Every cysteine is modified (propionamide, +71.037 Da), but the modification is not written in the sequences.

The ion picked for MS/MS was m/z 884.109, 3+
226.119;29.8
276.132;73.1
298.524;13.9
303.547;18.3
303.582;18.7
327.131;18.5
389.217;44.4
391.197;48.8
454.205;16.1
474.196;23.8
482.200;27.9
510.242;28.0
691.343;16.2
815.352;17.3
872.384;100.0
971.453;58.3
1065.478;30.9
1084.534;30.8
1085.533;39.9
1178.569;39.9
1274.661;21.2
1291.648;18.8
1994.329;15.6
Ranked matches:
* QSGAFLSTSEGLIFQLVGDATHPQF [strong, 90%]
PTMs: none; Calculated monoisotopic mass: 2649.3075 Da; Cleavages seen: 9 of 24; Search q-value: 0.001; Observed mass: 2649.305 Da; Specificity: one end was not made by the enzyme
Fragment assignments:
* 226.119 = int PQ
* 276.132 = y2-H2O
* 327.131 = b4-NH3
* 389.217 = int IFQ
* 391.197 = y3
* 474.196 = b5-NH3
* 510.242 = y4-H2O
* 691.343 = b7
* 815.352 = y7
* 872.384 = y8
* 971.453 = y9
* 1065.478 = b11
* 1084.534 = y10
* 1085.533 = y10 iso1
* 1178.569 = b12
* 1291.648 = b13

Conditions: Organism: Bos taurus. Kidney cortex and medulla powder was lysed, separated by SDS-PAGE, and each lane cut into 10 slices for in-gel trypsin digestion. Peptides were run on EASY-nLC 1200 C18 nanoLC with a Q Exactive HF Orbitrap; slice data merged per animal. Recorded for this sample: strain: German Holstein; material: kidney cortex and medulla; medium: total mixed ration, 15% crude protein. Proteins were cut into peptides with trypsin. MS used: Q Exactive HF.